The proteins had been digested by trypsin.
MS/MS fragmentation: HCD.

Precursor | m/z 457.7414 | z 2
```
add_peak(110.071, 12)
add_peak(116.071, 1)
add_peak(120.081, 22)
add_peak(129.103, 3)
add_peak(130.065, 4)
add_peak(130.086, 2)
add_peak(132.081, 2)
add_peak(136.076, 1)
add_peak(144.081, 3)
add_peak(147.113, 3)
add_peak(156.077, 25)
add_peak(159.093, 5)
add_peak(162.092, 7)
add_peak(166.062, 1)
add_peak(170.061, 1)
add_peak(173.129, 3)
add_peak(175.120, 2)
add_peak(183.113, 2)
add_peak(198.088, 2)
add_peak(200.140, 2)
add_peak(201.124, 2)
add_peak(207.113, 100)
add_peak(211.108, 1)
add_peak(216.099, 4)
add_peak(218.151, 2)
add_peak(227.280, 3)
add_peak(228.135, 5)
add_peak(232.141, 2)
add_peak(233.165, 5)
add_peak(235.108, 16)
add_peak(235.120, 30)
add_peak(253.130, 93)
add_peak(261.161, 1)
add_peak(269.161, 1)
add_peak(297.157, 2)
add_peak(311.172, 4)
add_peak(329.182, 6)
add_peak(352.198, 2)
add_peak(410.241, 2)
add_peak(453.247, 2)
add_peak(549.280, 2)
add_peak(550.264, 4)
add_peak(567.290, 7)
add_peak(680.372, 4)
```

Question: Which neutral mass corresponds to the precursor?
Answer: Take the m/z, subtract 1.00728, multiply what remains by 2, and you get 913.468 Da.

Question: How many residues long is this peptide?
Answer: Residues: 8.

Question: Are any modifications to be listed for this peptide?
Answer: No.

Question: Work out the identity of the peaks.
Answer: y(1) = 156.077; y(2) = 253.130; y(3) = 352.198; y(4) = 453.247; y(5) = 567.290; y(6) = 680.372; b(2) = 235.108; y(2)-H2O = 235.120; y(5)-H2O = 549.280; y(5)-NH3 = 550.264; a(2) = 207.113; int TV-CO = 173.129; int TV-H2O = 183.113; int NT-H2O = 198.088; int IN-CO = 200.140; int TV = 201.124; int NT = 216.099; int IN = 228.135; int FI-CO = 233.165; int FI = 261.161; int INT-H2O = 311.172; int INT = 329.182; imm(H) = 110.071; imm(F) = 120.081

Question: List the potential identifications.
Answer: SFINTVPH
Reliability: confident

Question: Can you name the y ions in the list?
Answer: y1, y2, y3, y4, y5 and y6.

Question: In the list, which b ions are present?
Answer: b2.